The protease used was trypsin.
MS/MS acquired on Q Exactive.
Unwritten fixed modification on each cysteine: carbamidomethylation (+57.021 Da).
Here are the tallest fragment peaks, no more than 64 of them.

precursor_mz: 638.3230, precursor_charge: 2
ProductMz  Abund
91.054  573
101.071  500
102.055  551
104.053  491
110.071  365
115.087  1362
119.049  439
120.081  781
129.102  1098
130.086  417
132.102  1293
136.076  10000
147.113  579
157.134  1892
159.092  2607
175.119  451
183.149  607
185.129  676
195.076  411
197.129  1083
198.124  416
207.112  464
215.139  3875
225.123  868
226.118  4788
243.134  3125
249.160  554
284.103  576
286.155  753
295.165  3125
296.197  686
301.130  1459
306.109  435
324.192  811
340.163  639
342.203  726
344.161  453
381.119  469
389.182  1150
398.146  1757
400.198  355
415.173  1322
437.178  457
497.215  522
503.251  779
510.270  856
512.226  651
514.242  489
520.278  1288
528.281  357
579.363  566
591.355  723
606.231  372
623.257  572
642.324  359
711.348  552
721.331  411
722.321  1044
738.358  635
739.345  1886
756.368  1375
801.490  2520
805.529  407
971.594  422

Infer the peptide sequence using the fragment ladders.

The precursor ion at m/z 638.3230 carries charge 2+, so its neutral mass is 1274.631 Da.

Beginning at water plus a proton (19.018), read the y ions from the C-terminus:
y1 132.102: +113.084 = L/I
y2 295.165: +163.063 = Y
y4 520.278: +225.113 = a gap, perhaps P + Q
MH+ minus the last y ion: 755.36 = residues left unassigned

Reading from the N-terminal end, the b series starts at a proton (1.007):
b2 243.134: +242.127 = a gap, perhaps E + L/I, or K + N
b3 342.203: +99.069 = V
b4 528.281: +186.078 = W
b5 642.324: +114.043 = N
b6 756.368: +114.044 = N

Putting the steps together: <242.127>VWNN<225.113>YL. This is not a full sequence. Any L could be I.

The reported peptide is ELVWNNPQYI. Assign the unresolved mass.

Gap 242.127 -> EL (242.127)
Gap 225.113 -> PQ (225.111)
Whole peptide: calculated 1274.630 Da, measured 1274.631.

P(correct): 0.99
Identified fragments: 132.102 = y1 | 295.165 = y2 | 520.278 = y4 | 243.134 = b2 | 342.203 = b3 | 528.281 = b4 | 642.324 = b5 | 756.368 = b6 | 503.251 = y4-NH3 | 225.123 = b2-H2O | 324.192 = b3-H2O | 510.270 = b4-H2O | 738.358 = b6-H2O | 739.345 = b6-NH3 | 102.055 = a1 | 215.139 = a2 | 198.124 = PQ-CO internal | 226.118 = PQ internal | 286.155 = VW internal | 301.130 = WN internal | 340.163 = NPQ internal | 389.182 = PQY internal | 400.198 = VWN internal | 415.173 = WNN internal | 512.226 = WNNP internal | 514.242 = VWNN internal | 101.071 = imm(Q) | 136.076 = imm(Y) | 159.092 = imm(W)